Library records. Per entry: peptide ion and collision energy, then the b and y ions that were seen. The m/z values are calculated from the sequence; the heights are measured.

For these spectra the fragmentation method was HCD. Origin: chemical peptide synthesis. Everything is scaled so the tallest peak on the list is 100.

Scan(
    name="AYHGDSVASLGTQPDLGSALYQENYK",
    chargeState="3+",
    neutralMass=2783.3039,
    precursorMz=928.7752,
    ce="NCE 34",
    data=[
    (147.113,16,"y1+"),
    (310.176,16,"y2+"),
    (424.219,29,"y3+"),
    (553.262,31,"y4+"),
    (580.273,14,"b12++"),
    (681.320,42,"y5+"),
    (749.365,15,"y13++"),
    (844.384,76,"y6+"),
    (957.468,45,"y7+"),
    (1001.469,6,"b10+"),
    (1028.505,24,"y8+"),
    (1115.537,31,"y9+"),
    (1116.532,20,"b22++"),
    (1159.538,10,"b12+"),
    (1172.558,74,"y10+"),
    (1178.569,5,"y22++"),
    (1285.642,37,"y11+"),
    (1400.669,16,"y12+"),
    (1497.722,100,"y13+")
]
)

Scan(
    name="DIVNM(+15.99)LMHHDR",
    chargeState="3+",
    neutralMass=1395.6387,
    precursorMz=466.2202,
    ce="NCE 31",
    data=[
    (175.119,100,"y1+"),
    (229.118,55,"b2+"),
    (282.635,3,"y4++"),
    (290.146,14,"y2+"),
    (328.187,3,"b3+"),
    (348.156,6,"y5++"),
    (404.698,3,"y6++"),
    (427.205,18,"y3+"),
    (478.215,15,"y7++"),
    (535.237,58,"y8++"),
    (564.264,37,"y4+"),
    (584.771,50,"y9++"),
    (589.265,1,"b5+"),
    (611.771,1,"b10++"),
    (641.313,28,"y10++"),
    (695.304,25,"y5+"),
    (808.388,18,"y6+"),
    (833.390,2,"b7+"),
    (955.424,4,"y7+")
]
)

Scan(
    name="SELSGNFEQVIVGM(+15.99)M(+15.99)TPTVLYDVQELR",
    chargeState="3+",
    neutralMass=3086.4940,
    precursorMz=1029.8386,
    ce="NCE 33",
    data=[
    (175.119,9,"y1+"),
    (217.082,18,"b2+"),
    (288.203,10,"y2+"),
    (330.166,7,"b3+"),
    (417.198,2,"b4+"),
    (417.246,5,"y3+"),
    (545.304,9,"y4+"),
    (588.262,5,"b6+"),
    (644.373,27,"y5+"),
    (666.862,5,"y11++"),
    (717.385,1,"y12++"),
    (735.331,10,"b7+"),
    (759.400,22,"y6+"),
    (864.373,3,"b8+"),
    (922.463,46,"y7+"),
    (942.466,1,"y16++"),
    (992.432,7,"b9+"),
    (1035.547,57,"y8+"),
    (1091.500,13,"b10+"),
    (1134.615,18,"y9+"),
    (1204.584,6,"b11+"),
    (1235.663,11,"y10+"),
    (1303.653,3,"b12+"),
    (1332.716,100,"y11+"),
    (1360.674,1,"b13+"),
    (1433.763,15,"y12+"),
    (1580.799,3,"y13+"),
    (1755.793,7,"b16+"),
    (1784.856,2,"y15+")
]
)

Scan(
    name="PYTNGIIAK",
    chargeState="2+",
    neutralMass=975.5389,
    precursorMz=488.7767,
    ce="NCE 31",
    data=[
    (147.113,97,"y1+"),
    (218.150,42,"y2+"),
    (261.123,50,"b2+"),
    (308.195,1,"y6++"),
    (331.234,18,"y3+"),
    (362.171,5,"b3+"),
    (444.318,6,"y4+"),
    (476.214,6,"b4+"),
    (501.340,13,"y5+"),
    (533.235,11,"b5+"),
    (615.382,19,"y6+"),
    (646.320,12,"b6+"),
    (716.430,100,"y7+"),
    (759.404,6,"b7+"),
    (830.441,1,"b8+"),
    (879.493,61,"y8+")
]
)

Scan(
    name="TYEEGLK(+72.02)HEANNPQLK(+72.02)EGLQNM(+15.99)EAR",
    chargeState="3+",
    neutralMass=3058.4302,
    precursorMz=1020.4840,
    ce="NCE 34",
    data=[
    (175.119,35,"y1+"),
    (246.156,21,"y2+"),
    (265.118,37,"b2+"),
    (375.199,15,"y3+"),
    (394.161,14,"b3+"),
    (636.277,31,"y5+"),
    (693.309,6,"b6+"),
    (729.828,10,"b12++"),
    (764.336,34,"y6+"),
    (778.355,9,"b13++"),
    (801.401,22,"y13++"),
    (877.420,21,"y7+"),
    (934.441,100,"y8+"),
    (1030.484,15,"b8+"),
    (1063.484,92,"y9+"),
    (1063.505,92,"b17++"),
    (1159.527,29,"b9+"),
    (1230.564,25,"b10+"),
    (1263.600,56,"y10+"),
    (1344.607,19,"b11+"),
    (1376.684,33,"y11+"),
    (1458.650,78,"b12+"),
    (1504.742,10,"y12+"),
    (1683.761,11,"b14+"),
    (1796.845,11,"b15+")
]
)

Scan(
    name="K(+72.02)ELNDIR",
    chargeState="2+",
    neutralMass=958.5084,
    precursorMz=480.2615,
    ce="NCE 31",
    data=[
    (175.119,21,"y1+"),
    (288.203,100,"y2+"),
    (330.166,40,"b2+"),
    (403.230,6,"y3+"),
    (443.250,11,"b3+"),
    (517.273,24,"y4+"),
    (557.293,2,"b4+"),
    (630.357,86,"y5+"),
    (672.320,11,"b5+"),
    (759.400,47,"y6+")
]
)

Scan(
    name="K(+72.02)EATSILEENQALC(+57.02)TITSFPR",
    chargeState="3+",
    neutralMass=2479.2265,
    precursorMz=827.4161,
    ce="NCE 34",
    data=[
    (175.119,33,"y1+"),
    (272.172,9,"y2+"),
    (330.166,12,"b2+"),
    (401.203,11,"b3+"),
    (411.229,7,"y7++"),
    (419.240,8,"y3+"),
    (506.272,10,"y4+"),
    (607.320,14,"y5+"),
    (658.322,8,"b11++"),
    (720.404,8,"y6+"),
    (821.452,12,"y7+"),
    (1076.041,20,"y19++"),
    (1094.566,100,"y9+"),
    (1105.038,18,"b19++")
]
)

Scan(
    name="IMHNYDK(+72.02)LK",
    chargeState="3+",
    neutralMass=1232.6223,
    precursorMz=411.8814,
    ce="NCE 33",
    data=[
    (147.113,100,"y1+"),
    (260.197,39,"y2+"),
    (382.191,12,"b3+"),
    (460.313,55,"y3+"),
    (495.256,60,"y7++"),
    (496.234,6,"b4+"),
    (560.776,13,"y8++"),
    (575.340,37,"y4+"),
    (738.403,41,"y5+"),
    (852.446,87,"y6+"),
    (989.505,19,"y7+")
]
)

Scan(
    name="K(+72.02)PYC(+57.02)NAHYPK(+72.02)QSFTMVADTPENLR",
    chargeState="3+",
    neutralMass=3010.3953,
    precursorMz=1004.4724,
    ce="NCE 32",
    data=[
    (175.119,6,"y1+"),
    (288.203,2,"y2+"),
    (298.176,22,"b2+"),
    (314.674,1,"y5++"),
    (365.198,1,"y6++"),
    (402.246,4,"y3+"),
    (461.239,16,"b3+"),
    (507.764,2,"y9++"),
    (531.289,2,"y4+"),
    (573.285,3,"y10++"),
    (628.341,34,"y5+"),
    (729.389,43,"y6+"),
    (740.859,3,"y13++"),
    (804.888,2,"y14++"),
    (844.416,50,"y7+"),
    (915.453,100,"y8+"),
    (943.409,1,"b7+"),
    (953.472,15,"y16++"),
    (999.448,1,"b15++"),
    (1014.521,48,"y9+"),
    (1035.004,15,"y17++"),
    (1139.052,3,"y19++"),
    (1145.562,32,"y10+"),
    (1196.073,2,"y20++"),
    (1241.064,1,"b20++"),
    (1246.610,33,"y11+"),
    (1305.586,1,"b21++"),
    (1393.678,11,"y12+"),
    (1403.641,1,"b10+"),
    (1406.147,1,"y23++"),
    (1480.710,15,"y13+"),
    (1608.769,5,"y14+"),
    (1808.885,1,"y15+"),
    (1905.938,2,"y16+")
]
)

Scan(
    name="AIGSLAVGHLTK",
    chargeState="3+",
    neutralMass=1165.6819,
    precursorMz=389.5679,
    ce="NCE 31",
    data=[
    (147.113,71,"y1+"),
    (185.128,75,"b2+"),
    (242.150,19,"b3+"),
    (248.160,68,"y2+"),
    (327.700,10,"y6++"),
    (329.182,40,"b4+"),
    (361.245,16,"y3+"),
    (363.219,12,"y7++"),
    (419.761,16,"y8++"),
    (442.266,3,"b5+"),
    (460.272,3,"b10++"),
    (463.277,52,"y9++"),
    (491.788,54,"y10++"),
    (498.303,15,"y4+"),
    (513.303,3,"b6+"),
    (548.330,5,"y11++"),
    (555.325,91,"y5+"),
    (654.393,100,"y6+"),
    (725.430,95,"y7+"),
    (838.515,16,"y8+"),
    (925.547,2,"y9+"),
    (982.568,2,"y10+")
]
)

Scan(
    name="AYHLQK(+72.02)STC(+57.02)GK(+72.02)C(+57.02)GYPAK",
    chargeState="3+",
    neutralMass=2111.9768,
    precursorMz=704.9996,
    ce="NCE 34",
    data=[
    (147.113,22,"y1+"),
    (218.150,17,"y2+"),
    (235.108,1,"b2+"),
    (243.129,2,"b4++"),
    (315.203,100,"y3+"),
    (372.167,30,"b3+"),
    (407.216,4,"b6++"),
    (450.732,3,"b7++"),
    (476.731,2,"y8++"),
    (478.266,10,"y4+"),
    (485.251,16,"b4+"),
    (535.287,15,"y5+"),
    (613.309,25,"b5+"),
    (813.425,29,"b6+"),
    (900.457,8,"b7+"),
    (952.456,9,"y8+"),
    (1001.505,5,"b8+"),
    (1218.557,3,"b10+")
]
)

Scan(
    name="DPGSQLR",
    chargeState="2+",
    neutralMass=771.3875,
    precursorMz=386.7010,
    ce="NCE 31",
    data=[
    (175.119,32,"y1+"),
    (213.087,16,"b2+"),
    (252.150,1,"y4++"),
    (270.108,7,"b3+"),
    (280.661,1,"y5++"),
    (288.203,14,"y2+"),
    (329.188,77,"y6++"),
    (357.140,2,"b4+"),
    (416.262,13,"y3+"),
    (485.199,1,"b5+"),
    (503.294,21,"y4+"),
    (560.315,100,"y5+"),
    (598.283,2,"b6+"),
    (657.368,5,"y6+")
]
)

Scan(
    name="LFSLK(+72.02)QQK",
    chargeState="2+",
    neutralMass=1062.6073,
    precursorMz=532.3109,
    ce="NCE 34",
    data=[
    (147.113,7,"y1+"),
    (261.160,17,"b2+"),
    (275.171,7,"y2+"),
    (348.192,8,"b3+"),
    (358.719,2,"y5++"),
    (402.235,3,"y6++"),
    (403.230,10,"y3+"),
    (461.276,1,"b4+"),
    (475.769,1,"y7++"),
    (603.346,31,"y4+"),
    (661.392,1,"b5+"),
    (716.430,16,"y5+"),
    (803.462,100,"y6+"),
    (950.531,24,"y7+")
]
)

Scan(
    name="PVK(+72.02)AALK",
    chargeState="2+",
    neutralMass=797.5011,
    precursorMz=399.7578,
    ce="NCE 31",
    data=[
    (147.113,65,"y1+"),
    (197.128,100,"b2+"),
    (260.197,17,"y2+"),
    (331.234,2,"y3+"),
    (397.245,7,"b3+"),
    (402.271,8,"y4+"),
    (468.282,8,"b4+"),
    (602.387,36,"y5+"),
    (652.403,6,"b6+"),
    (701.456,22,"y6+")
]
)